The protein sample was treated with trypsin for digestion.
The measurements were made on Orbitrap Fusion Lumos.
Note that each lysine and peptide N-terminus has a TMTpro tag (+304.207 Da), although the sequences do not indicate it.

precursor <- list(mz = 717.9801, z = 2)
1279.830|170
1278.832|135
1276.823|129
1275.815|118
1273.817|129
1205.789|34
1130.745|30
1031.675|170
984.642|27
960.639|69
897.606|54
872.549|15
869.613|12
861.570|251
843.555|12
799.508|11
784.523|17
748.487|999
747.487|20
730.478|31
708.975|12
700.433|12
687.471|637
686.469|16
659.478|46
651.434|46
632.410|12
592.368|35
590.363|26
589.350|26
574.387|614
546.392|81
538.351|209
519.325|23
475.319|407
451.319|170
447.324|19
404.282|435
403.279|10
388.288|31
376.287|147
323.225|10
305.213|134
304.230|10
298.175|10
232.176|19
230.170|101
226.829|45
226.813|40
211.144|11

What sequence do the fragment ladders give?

Converting the precursor at m/z 717.9801 (2+) to neutral mass gives 1433.946 Da.

y-ion ladder, read starting at the C-terminus, from H2O plus a proton (19.018):
y1 451.319: +432.301 = K(+304.21)
y2 538.351: +87.032 = S
y3 651.434: +113.083 = L/I
y4 748.487: +97.053 = P
y5 861.570: +113.083 = L/I
y6 960.639: +99.069 = V
y7 1031.675: +71.036 = A
Remaining mass between the last y ion and MH+: 403.28 = V with the terminal +304.21

b series, reading in from the N-terminus, initial value a proton (1.007):
b1 404.282: +403.275 = V with the terminal +304.21
b2 475.319: +71.037 = A
b3 574.387: +99.068 = V
b4 687.471: +113.084 = L/I
b5 784.523: +97.052 = P
b6 897.606: +113.083 = L/I
b7 984.642: +87.036 = S
Whole peptide (MH+, less water) minus the last b ion: 432.30 = K(+304.21)

Assigned peptide VAVLPLSK, theoretical mass 1433.947 Da. These steps cannot tell L from I.

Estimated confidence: almost certain
Labelled peaks:
- 451.319: y1
- 538.351: y2
- 651.434: y3
- 748.487: y4
- 861.570: y5
- 960.639: y6
- 1031.675: y7
- 404.282: b1
- 475.319: b2
- 574.387: b3
- 687.471: b4
- 784.523: b5
- 897.606: b6
- 984.642: b7
- 730.478: y4-H2O
- 843.555: y5-H2O
- 376.287: a1
- 447.324: a2
- 546.392: a3
- 659.478: a4
- 869.613: a6
- 708.975: parent-H2O++
- 211.144: LP internal
- 298.175: PLS internal
- 305.213: intact tag